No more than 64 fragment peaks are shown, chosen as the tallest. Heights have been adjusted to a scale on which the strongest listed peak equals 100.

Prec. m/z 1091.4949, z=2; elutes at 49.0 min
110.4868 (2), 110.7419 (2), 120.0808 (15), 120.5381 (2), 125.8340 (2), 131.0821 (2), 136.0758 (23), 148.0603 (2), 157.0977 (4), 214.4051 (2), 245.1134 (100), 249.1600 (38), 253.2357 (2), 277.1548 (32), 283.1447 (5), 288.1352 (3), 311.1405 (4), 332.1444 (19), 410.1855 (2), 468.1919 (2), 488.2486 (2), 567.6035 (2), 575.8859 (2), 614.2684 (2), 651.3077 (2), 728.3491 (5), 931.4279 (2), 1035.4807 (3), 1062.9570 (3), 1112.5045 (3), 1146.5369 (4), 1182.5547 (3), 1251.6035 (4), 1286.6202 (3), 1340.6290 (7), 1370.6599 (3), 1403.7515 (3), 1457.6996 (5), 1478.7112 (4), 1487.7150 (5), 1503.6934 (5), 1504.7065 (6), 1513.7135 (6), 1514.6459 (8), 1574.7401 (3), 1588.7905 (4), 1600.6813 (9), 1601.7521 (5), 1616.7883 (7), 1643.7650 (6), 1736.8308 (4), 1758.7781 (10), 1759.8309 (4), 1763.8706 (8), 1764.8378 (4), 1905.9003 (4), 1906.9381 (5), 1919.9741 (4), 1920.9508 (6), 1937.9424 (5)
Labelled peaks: imm. F (120.08), imm. Y (136.08), y1 (148.06), y2 (245.11), a2 (249.16), b2 (277.15), internal-YF-CO (283.14), internal-YF (311.14), y3 (332.14), b6-H2O (651.31), y8 (931.43), y14 (1600.68), y16 (1758.78)
What it could be:
1. LYFGTSGYFSQHDLFSSPE [90%]
Modifications: none | Precursor mass error: +2.8 ppm | Protein: Thyroglobulin (TG, P01266) | Residues: 375-393 | Neutral mass: 2180.975 Da

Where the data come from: The material is from Homo sapiens. Fragmentation type: HCD.